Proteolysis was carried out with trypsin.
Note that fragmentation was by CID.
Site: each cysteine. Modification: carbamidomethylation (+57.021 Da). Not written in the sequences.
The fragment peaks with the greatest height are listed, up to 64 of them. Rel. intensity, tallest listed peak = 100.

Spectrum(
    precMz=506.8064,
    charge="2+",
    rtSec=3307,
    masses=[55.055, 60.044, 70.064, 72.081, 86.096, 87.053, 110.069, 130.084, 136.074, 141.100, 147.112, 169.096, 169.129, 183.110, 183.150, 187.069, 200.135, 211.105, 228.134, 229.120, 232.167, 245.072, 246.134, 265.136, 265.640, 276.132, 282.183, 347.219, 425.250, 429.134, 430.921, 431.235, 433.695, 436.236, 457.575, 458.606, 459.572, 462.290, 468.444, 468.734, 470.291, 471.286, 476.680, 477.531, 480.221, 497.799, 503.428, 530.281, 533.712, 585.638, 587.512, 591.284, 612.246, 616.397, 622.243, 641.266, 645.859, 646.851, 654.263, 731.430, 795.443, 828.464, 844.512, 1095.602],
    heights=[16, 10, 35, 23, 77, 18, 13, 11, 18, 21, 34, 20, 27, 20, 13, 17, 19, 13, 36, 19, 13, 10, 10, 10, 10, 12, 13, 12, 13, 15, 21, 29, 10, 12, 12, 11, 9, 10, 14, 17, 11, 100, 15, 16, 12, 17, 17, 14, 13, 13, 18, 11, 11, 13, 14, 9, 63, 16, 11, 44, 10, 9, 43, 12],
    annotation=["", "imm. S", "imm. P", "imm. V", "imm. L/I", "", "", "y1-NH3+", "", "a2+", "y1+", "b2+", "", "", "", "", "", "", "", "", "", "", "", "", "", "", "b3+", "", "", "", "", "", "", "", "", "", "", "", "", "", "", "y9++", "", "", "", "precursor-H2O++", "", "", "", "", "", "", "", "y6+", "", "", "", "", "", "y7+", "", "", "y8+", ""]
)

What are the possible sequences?
#1 APLDVVIASK 99%

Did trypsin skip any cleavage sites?
Missed sites: 0.